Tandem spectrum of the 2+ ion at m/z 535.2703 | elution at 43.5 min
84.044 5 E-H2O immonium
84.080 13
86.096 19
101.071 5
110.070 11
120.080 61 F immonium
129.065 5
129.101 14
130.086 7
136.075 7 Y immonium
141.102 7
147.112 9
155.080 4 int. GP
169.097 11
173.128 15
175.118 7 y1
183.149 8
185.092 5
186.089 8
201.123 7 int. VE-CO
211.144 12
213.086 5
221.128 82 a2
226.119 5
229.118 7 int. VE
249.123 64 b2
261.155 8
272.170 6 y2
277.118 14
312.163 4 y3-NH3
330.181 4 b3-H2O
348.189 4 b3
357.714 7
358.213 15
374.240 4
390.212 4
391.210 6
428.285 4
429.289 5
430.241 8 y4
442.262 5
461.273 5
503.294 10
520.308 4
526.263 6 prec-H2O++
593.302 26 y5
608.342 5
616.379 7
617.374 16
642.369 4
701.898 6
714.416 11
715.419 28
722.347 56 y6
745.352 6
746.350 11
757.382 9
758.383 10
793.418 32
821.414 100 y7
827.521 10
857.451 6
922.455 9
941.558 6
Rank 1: TFVEYTGPR
ID confidence: 99%
Also possible: nothing close
Mods: none | Molecular formula: C49H72N12O15 | Mass error: +1.9 ppm | From protein: Thrombospondin type 1 domain-containing protein (TGRH88_065850, A0A7J6JXE5) | Position in protein: 607-615 | Protein's organism: Toxoplasma gondii

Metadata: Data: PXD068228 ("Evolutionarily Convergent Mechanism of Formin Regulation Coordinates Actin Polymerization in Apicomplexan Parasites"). The biological material was derived from Toxoplasma gondii ME49. Digested with trypsin. Instrument of acquisition: Orbitrap Eclipse.